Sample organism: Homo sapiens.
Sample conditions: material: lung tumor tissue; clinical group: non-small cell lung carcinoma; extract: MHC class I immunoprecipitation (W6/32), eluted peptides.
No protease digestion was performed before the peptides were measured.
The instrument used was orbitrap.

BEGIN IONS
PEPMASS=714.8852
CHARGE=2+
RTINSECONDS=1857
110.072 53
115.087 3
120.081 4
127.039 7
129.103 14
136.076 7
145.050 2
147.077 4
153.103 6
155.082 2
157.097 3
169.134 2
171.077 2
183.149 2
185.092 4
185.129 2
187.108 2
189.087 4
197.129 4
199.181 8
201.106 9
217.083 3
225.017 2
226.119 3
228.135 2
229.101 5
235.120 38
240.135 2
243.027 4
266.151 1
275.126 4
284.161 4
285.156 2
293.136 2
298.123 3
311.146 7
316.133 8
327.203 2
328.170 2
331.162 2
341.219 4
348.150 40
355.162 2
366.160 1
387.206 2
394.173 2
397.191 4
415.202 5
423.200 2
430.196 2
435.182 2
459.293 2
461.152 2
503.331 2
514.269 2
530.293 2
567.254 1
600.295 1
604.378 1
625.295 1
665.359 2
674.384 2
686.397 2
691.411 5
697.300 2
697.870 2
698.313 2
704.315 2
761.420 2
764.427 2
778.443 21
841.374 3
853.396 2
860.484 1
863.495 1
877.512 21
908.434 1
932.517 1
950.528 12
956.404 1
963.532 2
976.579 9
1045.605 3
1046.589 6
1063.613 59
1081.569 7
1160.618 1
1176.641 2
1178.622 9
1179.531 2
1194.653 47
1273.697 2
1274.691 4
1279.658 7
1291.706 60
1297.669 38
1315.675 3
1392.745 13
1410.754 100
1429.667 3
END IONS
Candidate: HPMSVVSSTKSRL, confident, 99%
Molecular formula: C60H105N19O19S
Precursor mass error: +0.3 ppm
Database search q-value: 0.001
Protein's organism: Homo sapiens
Neutral mass: 1427.756 Da
Peaks accounted for:
1291.706	y12
1063.613	y10
110.072	imm. H
1194.653	y11
348.150	b3-H2O
235.120	b2
1297.669	b12
877.512	y8
778.443	y7
201.106	PM-CO internal
976.579	y9
316.133	PMS internal
1279.658	b12-H2O
1046.589	y10-NH3
415.202	PMSV internal
691.411	y6
229.101	PM internal
1274.691	y12-NH3
189.087	ST internal
1045.605	y10-H2O
298.123	PMS-H2O internal
1176.641	y11-H2O
435.182	b4-H2O
187.108	SV internal
171.077	ST-H2O internal
1273.697	y12-H2O
761.420	y7-NH3
514.269	PMSVV internal
674.384	y6-NH3
503.331	y4
860.484	y8-NH3
366.160	b3
908.434	b9-H2O
604.378	y5